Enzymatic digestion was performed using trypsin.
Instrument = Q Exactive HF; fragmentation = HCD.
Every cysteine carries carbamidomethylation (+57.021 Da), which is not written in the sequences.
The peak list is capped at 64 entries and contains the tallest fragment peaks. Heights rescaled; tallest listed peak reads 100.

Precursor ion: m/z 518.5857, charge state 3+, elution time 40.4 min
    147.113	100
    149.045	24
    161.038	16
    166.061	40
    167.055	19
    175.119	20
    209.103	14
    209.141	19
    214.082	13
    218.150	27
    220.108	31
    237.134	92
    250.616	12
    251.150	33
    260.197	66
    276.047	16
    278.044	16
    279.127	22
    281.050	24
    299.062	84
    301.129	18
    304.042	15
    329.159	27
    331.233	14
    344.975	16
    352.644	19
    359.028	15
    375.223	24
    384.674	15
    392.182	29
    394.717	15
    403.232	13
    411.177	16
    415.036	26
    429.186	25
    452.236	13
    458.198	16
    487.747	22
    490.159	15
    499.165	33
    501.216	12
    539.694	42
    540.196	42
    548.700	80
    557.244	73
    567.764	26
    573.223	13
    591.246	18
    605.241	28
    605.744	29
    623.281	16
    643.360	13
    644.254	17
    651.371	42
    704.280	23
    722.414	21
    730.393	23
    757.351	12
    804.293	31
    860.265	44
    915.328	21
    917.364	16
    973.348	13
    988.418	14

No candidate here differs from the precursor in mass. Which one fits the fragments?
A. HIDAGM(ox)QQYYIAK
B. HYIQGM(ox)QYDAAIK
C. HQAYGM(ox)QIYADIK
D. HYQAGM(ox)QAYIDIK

Choose D, HYQAGM(ox)QAYIDIK. b and y ions that find a matching peak: 4 for A, 4 for B, 9 for C and 12 for D.

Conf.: confident, 99%
Fragment assignments: y1 (147.113); b5 (557.244); y2 (260.197); y5 (651.371); int. YID (392.182); b3 (429.186); y3 (375.223); b6 (704.280); b5²⁺ (279.127); y6 (722.414); b6²⁺ (352.644); b2 (301.129); b3-H2O (411.177); b4²⁺ (250.616)